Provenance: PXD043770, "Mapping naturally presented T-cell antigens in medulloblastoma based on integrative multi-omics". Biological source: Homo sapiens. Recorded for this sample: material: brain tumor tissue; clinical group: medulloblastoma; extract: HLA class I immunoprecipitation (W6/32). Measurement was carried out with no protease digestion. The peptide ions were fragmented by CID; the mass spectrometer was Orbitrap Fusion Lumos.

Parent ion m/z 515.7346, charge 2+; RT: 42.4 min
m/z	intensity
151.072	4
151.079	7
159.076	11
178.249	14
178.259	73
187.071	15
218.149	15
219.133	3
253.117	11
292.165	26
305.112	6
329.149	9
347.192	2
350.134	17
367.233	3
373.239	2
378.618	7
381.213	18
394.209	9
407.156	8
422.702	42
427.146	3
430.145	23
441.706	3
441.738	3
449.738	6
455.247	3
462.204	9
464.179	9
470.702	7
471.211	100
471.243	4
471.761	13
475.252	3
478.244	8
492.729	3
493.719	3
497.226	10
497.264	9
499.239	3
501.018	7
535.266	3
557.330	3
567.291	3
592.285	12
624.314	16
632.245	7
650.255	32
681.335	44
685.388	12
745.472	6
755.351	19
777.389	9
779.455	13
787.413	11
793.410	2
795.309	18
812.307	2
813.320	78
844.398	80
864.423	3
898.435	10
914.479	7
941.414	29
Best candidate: GEYGGWYKA
Certainty: 0.99
Elemental formula: C49H63N11O14
Explained intensity: 62%
Organism: Homo sapiens
Precursor neutral mass: 1029.455 Da
Residues whose order the peaks leave open: G1-E2
Fragment matches:
159.076  a2
187.071  b2
218.149  y2
292.165  internal YK
350.134  b3
381.213  y3
407.156  b4
422.702  y7++
462.204  b8-H2O++
464.179  b5
471.211  b8++
478.244  internal WYK
535.266  internal GWYK
567.291  y4
624.314  y5
632.245  b6-H2O
650.255  b6
681.335  y6
795.309  b7-H2O
813.320  b7
844.398  y7
941.414  b8